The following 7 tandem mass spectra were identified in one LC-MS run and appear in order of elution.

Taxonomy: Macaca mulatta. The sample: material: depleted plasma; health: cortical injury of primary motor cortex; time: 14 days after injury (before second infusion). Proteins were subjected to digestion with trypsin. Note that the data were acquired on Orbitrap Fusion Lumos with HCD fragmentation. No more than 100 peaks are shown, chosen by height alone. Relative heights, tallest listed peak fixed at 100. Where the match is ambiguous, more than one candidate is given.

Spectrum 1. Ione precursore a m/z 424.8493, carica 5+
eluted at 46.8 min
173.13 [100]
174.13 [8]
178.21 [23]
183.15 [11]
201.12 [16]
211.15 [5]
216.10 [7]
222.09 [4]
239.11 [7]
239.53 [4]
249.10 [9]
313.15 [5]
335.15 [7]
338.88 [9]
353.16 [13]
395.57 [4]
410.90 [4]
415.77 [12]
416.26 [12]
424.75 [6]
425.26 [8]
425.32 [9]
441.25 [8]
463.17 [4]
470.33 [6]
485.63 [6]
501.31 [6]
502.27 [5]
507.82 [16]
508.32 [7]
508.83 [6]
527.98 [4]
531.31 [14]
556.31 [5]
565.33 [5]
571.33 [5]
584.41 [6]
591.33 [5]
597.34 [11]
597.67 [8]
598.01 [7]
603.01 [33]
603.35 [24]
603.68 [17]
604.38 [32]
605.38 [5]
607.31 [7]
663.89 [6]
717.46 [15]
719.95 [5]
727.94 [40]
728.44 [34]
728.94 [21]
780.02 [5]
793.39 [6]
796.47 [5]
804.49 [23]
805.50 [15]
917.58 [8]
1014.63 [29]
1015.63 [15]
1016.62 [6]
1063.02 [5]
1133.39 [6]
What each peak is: 604.38 (y5), 717.46 (y6 +I), 804.49 (y7 +S), 917.58 (y8 +L), 1014.63 (y9 +P), 507.82 (y9(2+)), 338.88 (y9(3+)), 727.94 (y13(2+)), 485.63 (y13(3+)), 796.47 (y14(2+) +H), 531.31 (y14(3+)), 603.01 (y16(3+) +NT), 201.12 (b2 +LS), 173.13 (a2), 183.15 (internal PL-28), 211.15 (internal PL), 216.10 (internal NT), 239.11 (internal TH), 335.15 (internal NTH-18), 353.16 (internal NTH), 441.25 (internal PSQK), 174.13 (a2 iso1), 508.32 (y9(2+) iso1), 508.83 (y9(2+) iso2), 603.35 (y16(3+) iso1), 603.68 (y16(3+) iso2), 605.38 (y5 iso1), 728.44 (y13(2+) iso1), 728.94 (y13(2+) iso2), 805.50 (y7 iso1), 1015.63 (y9 iso1)
Possible sequences: {"LSINTHPSQKPLSITVRTK": "99%"}
PTMs: none | Calculated mass: 2119.2113 Da | Intensity explained: 71%

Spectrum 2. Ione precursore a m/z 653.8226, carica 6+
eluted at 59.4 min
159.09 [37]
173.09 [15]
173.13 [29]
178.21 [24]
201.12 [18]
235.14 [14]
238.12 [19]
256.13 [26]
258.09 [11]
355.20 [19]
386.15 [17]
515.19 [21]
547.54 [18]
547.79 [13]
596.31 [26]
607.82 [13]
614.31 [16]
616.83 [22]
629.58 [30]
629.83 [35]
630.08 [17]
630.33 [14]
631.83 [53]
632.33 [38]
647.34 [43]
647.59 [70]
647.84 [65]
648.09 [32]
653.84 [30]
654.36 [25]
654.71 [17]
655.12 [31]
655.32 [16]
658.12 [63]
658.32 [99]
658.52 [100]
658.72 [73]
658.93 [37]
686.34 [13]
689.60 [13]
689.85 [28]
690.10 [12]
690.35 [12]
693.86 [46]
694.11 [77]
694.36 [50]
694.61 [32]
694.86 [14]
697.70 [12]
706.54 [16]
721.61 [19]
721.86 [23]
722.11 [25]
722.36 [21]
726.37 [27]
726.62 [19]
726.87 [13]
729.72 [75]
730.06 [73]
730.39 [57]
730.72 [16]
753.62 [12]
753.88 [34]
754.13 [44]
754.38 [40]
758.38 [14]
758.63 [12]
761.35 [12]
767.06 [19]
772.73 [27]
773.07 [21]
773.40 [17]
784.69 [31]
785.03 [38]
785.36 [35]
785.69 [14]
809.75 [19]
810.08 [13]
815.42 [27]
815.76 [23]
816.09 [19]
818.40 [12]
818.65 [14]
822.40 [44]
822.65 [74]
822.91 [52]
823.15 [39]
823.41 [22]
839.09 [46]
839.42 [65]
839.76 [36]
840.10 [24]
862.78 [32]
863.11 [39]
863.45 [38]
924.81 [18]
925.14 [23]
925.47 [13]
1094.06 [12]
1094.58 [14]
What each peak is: 729.72 (y19(3+)), 772.73 (y20(3+) +E), 815.42 (y21(3+) +Q), 862.78 (y23(3+) +AA), 924.81 (y24(3+) +W), 173.09 (b2 +AT), 647.84 (y12-18(2+)), 721.86 (y13-17(2+)), 256.13 (b3-18), 355.20 (b4-18), 614.31 (b7-18), 159.09 (immonium W), 722.36 (y13-17(2+) iso1), 730.06 (y19(3+) iso1), 730.39 (y19(3+) iso2), 730.72 (y19(3+) iso3), 773.07 (y20(3+) iso1), 773.40 (y20(3+) iso2), 815.76 (y21(3+) iso1), 816.09 (y21(3+) iso2), 863.11 (y23(3+) iso1), 863.45 (y23(3+) iso2), 925.14 (y24(3+) iso1), 925.47 (y24(3+) iso2)
Possible sequences: {"ATTVTGTPC[Carbamidomethyl]QEWAAQEPHSHRIFTPETNPRAGLEK": "90%"}
PTMs: carbamidomethylation on C9 | Calculated mass: 3916.8915 Da | Intensity explained: 24%

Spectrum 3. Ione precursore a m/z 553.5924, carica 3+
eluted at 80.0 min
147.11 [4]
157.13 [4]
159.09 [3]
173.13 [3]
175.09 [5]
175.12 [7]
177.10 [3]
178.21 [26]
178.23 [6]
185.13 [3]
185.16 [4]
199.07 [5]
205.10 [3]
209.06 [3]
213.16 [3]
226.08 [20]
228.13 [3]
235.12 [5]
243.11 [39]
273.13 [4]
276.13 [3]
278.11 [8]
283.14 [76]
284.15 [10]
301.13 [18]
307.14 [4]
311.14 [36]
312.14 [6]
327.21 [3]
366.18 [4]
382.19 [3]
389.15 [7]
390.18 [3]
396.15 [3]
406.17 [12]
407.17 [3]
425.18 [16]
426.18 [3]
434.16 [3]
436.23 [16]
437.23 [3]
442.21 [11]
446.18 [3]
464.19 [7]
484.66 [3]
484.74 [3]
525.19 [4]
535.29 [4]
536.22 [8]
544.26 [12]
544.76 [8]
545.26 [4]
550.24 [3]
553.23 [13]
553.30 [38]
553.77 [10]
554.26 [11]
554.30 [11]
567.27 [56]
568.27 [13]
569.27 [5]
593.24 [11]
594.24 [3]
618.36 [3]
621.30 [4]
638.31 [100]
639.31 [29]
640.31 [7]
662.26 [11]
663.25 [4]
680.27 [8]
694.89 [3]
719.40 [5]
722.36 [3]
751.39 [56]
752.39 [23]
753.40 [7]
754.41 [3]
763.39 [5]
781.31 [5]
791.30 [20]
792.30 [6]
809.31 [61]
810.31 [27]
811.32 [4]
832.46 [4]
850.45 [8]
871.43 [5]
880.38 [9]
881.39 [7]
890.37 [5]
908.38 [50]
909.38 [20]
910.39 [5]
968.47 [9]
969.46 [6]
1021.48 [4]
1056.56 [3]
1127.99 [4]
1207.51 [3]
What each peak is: 175.12 (y1 +R), 436.23 (y3 +NF), 567.27 (y4 +M), 638.31 (y5 +A), 751.39 (y6 +L), 301.13 (b2 +HY), 464.19 (b3 +Y), 593.24 (b4 +E), 680.27 (b5 +S), 809.31 (b6 +E), 908.38 (b7 +V), 550.24 (y4-17), 446.18 (b3-18), 662.26 (b5-18), 791.30 (b6-18), 396.15 (b6-18(2+)), 890.37 (b7-18), 273.13 (a2), 781.31 (a6), 157.13 (internal LA-28), 185.13 (internal LA), 185.16 (internal VL-28), 213.16 (internal VL), 437.23 (y3 iso1), 568.27 (y4 iso1), 594.24 (b4 iso1), 639.31 (y5 iso1), 640.31 (y5 iso2), 752.39 (y6 iso1), 753.40 (y6 iso2), 754.41 (y6 iso3), 792.30 (b6-18 iso1), 810.31 (b6 iso1), 811.32 (b6 iso2), 909.38 (b7 iso1)
Possible sequences: {"HYYESEVLAMNFR": "99%"}
PTMs: none | Calculated mass: 1657.7559 Da | Intensity explained: 52%

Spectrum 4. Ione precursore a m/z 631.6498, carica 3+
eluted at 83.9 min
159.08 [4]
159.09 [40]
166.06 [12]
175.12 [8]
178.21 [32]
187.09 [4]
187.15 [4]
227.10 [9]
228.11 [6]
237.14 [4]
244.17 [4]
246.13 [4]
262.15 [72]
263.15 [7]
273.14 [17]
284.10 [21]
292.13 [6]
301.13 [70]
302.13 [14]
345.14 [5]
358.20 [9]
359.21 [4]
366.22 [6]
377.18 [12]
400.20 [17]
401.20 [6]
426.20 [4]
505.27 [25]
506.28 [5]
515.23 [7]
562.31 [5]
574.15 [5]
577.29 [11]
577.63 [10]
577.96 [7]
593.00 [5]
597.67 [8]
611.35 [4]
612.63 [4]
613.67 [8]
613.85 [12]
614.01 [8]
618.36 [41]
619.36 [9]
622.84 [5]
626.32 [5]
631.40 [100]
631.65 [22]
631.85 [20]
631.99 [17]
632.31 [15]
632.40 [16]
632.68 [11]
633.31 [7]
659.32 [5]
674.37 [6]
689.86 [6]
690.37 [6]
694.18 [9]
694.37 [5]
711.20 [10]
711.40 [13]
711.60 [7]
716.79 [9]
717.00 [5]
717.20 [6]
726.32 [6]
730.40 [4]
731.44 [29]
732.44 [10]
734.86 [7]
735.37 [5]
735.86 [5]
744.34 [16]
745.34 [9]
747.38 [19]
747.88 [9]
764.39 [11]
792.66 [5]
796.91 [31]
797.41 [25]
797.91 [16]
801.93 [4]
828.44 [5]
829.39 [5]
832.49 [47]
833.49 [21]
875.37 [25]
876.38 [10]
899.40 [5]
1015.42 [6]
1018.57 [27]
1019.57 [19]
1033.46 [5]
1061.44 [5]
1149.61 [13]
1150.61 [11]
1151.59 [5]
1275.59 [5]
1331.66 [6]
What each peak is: 175.12 (y1 +R), 262.15 (y2 +S), 377.18 (y3 +D), 505.27 (y4 +K), 618.36 (y5 +L), 731.44 (y6 +I), 366.22 (y6(2+)), 832.49 (y7 +T), 1018.57 (y8 +W), 1149.61 (y9 +M), 689.86 (y11(2+) +TQ), 747.38 (y12(2+) +D), 796.91 (y13(2+) +V), 577.29 (y14(3+) +H), 301.13 (b2 +YH), 400.20 (b3 +V), 515.23 (b4 +D), 744.34 (b6 +TQ), 875.37 (b7 +M), 1061.44 (b8 +W), 1275.59 (b10 +TI), 726.32 (b6-18), 273.14 (a2), 1033.46 (a8), 631.65 (precursor(3+)), 237.14 (internal HV), 345.14 (internal DTQ), 159.09 (immonium W), 263.15 (y2 iso1), 302.13 (b2 iso1), 401.20 (b3 iso1), 577.63 (y14(3+) iso1), 577.96 (y14(3+) iso2), 619.36 (y5 iso1), 631.99 (precursor(3+) iso1), 732.44 (y6 iso1), 745.34 (b6 iso1), 747.88 (y12(2+) iso1), 797.41 (y13(2+) iso1), 797.91 (y13(2+) iso2), 833.49 (y7 iso1), 876.38 (b7 iso1), 1019.57 (y8 iso1), 1150.61 (y9 iso1)
Possible sequences: {"YHVDTQMWTILKDSR": "99%"}
PTMs: none | Calculated mass: 1891.9251 Da | Intensity explained: 60%

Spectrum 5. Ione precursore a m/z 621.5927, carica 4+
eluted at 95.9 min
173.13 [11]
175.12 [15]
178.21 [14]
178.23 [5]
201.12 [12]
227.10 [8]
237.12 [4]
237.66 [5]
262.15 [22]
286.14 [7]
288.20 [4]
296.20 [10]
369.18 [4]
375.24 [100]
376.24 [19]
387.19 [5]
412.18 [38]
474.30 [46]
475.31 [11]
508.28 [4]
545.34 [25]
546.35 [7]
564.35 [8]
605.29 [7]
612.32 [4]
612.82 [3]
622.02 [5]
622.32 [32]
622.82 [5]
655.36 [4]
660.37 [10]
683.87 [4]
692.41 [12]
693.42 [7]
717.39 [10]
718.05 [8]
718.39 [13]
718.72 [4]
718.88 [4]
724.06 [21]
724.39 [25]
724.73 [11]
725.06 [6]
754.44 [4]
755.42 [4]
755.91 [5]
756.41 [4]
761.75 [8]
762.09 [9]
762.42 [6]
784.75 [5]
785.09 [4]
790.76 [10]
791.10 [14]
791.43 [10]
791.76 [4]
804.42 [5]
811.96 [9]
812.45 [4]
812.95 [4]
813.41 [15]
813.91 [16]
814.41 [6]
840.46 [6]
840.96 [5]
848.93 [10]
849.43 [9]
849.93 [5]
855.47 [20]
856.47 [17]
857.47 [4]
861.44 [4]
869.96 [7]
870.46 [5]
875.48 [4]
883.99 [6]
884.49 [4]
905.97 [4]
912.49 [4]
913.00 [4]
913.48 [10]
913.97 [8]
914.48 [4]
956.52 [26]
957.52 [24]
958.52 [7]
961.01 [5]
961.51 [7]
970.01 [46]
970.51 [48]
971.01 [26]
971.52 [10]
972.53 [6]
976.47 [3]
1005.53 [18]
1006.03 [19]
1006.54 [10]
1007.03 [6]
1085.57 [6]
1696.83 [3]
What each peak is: 175.12 (y1 +R), 262.15 (y2 +S), 375.24 (y3 +L), 474.30 (y4 +V), 237.66 (y4(2+)), 545.34 (y5 +A), 660.37 (y6 +D), 717.39 (y7 +G), 804.42 (y8 +S), 861.44 (y9 +G), 976.47 (y10 +D), 972.53 (y18(2+)), 1085.57 (y20(2+) +PE), 724.06 (y20(3+)), 761.75 (y21(3+) +L), 790.76 (y22(3+) +S), 201.12 (b2 +IS), 754.44 (b13(2+)), 811.96 (b14(2+) +D), 883.99 (b16(2+) +GS), 912.49 (b17(2+) +G), 970.01 (b18(2+) +D), 1005.53 (b19(2+) +A), 296.20 (b3-18), 875.48 (b16-17(2+)), 961.01 (b18-18(2+)), 961.51 (b18-17(2+)), 173.13 (a2), 227.10 (internal PE), 286.14 (internal DAV), 376.24 (y3 iso1), 475.31 (y4 iso1), 546.35 (y5 iso1), 724.39 (y20(3+) iso1), 724.73 (y20(3+) iso2), 725.06 (y20(3+) iso3), 762.09 (y21(3+) iso1), 762.42 (y21(3+) iso2), 791.10 (y22(3+) iso1), 791.43 (y22(3+) iso2), 791.76 (y22(3+) iso3), 884.49 (b16(2+) iso1), 913.00 (b17(2+) iso1), 970.51 (b18(2+) iso1), 971.01 (b18(2+) iso2), 971.52 (b18(2+) iso3), 1006.03 (b19(2+) iso1), 1006.54 (b19(2+) iso2), 1007.03 (b19(2+) iso3)
Possible sequences: {"ISLPESLKRIQIEDGSGDAVLSR": "99%"}
PTMs: none | Calculated mass: 2482.3391 Da | Intensity explained: 61%

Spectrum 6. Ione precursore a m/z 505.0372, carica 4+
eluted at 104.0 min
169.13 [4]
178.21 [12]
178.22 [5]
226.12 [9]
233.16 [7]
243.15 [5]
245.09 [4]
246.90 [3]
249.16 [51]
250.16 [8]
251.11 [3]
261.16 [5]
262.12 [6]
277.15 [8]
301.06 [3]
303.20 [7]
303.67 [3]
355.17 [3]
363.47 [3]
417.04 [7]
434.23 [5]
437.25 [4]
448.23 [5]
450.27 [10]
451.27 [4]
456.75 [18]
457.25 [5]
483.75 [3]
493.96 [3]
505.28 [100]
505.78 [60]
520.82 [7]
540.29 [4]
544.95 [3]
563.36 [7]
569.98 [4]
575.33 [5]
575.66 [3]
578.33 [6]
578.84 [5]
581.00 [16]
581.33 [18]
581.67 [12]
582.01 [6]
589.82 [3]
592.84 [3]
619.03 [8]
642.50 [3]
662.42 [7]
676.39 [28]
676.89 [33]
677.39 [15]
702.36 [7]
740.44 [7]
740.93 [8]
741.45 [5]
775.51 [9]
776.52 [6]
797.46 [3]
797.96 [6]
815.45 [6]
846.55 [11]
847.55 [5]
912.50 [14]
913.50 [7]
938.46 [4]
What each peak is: 303.20 (y3 +GVK), 450.27 (y4 +F), 563.36 (y5 +I), 662.42 (y6 +V), 775.51 (y7 +L), 846.55 (y8 +A), 520.82 (y10(2+) +GH), 578.33 (y11(2+) +D), 676.39 (y13(2+) +PV), 740.44 (y14(2+) +K), 493.96 (y14(3+)), 797.46 (y15(2+) +N), 581.00 (y16(3+) +F), 277.15 (b2 +YI), 249.16 (a2), 233.16 (internal IF-28), 243.15 (internal NK), 261.16 (internal IF), 262.12 (internal FN), 250.16 (a2 iso1), 451.27 (y4 iso1), 578.84 (y11(2+) iso1), 581.33 (y16(3+) iso1), 581.67 (y16(3+) iso2), 582.01 (y16(3+) iso3), 676.89 (y13(2+) iso1), 677.39 (y13(2+) iso2), 776.52 (y7 iso1), 797.96 (y15(2+) iso1), 847.55 (y8 iso1)
Possible sequences: {"YIFNKPVDGHALVIFGVK": "99%"}
PTMs: none | Calculated mass: 2016.1197 Da | Intensity explained: 48%

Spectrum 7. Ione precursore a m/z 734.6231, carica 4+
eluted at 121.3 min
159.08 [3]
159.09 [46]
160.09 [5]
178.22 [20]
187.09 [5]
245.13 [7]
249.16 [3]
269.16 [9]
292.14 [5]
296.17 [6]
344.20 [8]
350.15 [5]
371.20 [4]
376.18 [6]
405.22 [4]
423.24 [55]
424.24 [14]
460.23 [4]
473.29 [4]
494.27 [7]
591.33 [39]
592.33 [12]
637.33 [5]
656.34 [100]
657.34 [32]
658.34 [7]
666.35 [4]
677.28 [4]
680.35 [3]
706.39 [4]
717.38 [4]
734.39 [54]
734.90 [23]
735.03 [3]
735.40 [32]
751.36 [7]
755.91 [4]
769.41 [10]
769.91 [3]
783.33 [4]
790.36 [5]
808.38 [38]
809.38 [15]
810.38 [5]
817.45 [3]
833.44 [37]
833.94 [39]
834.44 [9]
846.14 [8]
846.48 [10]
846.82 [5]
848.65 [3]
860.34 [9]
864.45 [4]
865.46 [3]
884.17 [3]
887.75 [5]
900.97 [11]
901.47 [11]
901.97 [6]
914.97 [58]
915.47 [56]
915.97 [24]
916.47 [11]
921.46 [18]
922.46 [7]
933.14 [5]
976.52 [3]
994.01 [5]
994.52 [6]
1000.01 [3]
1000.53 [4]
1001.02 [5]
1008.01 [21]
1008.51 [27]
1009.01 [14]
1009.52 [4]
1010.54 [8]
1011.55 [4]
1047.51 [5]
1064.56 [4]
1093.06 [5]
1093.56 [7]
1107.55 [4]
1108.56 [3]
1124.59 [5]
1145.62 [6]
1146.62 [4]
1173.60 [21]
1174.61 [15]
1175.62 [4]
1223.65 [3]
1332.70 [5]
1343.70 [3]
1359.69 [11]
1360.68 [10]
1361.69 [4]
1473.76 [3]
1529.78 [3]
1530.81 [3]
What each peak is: 269.16 (y2 +HL), 423.24 (y4 +PG), 494.27 (y5 +A), 591.33 (y6 +P), 296.17 (y6(2+)), 376.18 (y7(2+) +C[Carbamidomethyl]), 808.38 (y8 +G), 921.46 (y9 +L), 1107.55 (y10 +W), 371.20 (b3 +RVD), 656.34 (b6 +AVD), 769.41 (b14(2+)), 833.44 (b15(2+) +Q), 914.97 (b16(2+) +Y), 1008.01 (b17(2+) +W), 1064.56 (b18(2+) +L), 1093.06 (b19(2+) +G), 405.22 (y4-18), 292.14 (internal PGH), 460.23 (internal PAPGH), 159.09 (immonium W), 160.09 (immonium W iso1), 424.24 (y4 iso1), 592.33 (y6 iso1), 657.34 (b6 iso1), 658.34 (b6 iso2), 769.91 (b14(2+) iso1), 809.38 (y8 iso1), 810.38 (y8 iso2), 833.94 (b15(2+) iso1), 834.44 (b15(2+) iso2), 915.47 (b16(2+) iso1), 915.97 (b16(2+) iso2), 916.47 (b16(2+) iso3), 922.46 (y9 iso1), 1008.51 (b17(2+) iso1), 1009.01 (b17(2+) iso2), 1093.56 (b19(2+) iso1)
Possible sequences: {"RVDAVDPPYPRSIAQYWLGC[Carbamidomethyl]PAPGHL": "99%"}
PTMs: carbamidomethylation on C20 | Calculated mass: 2934.4599 Da | Intensity explained: 63%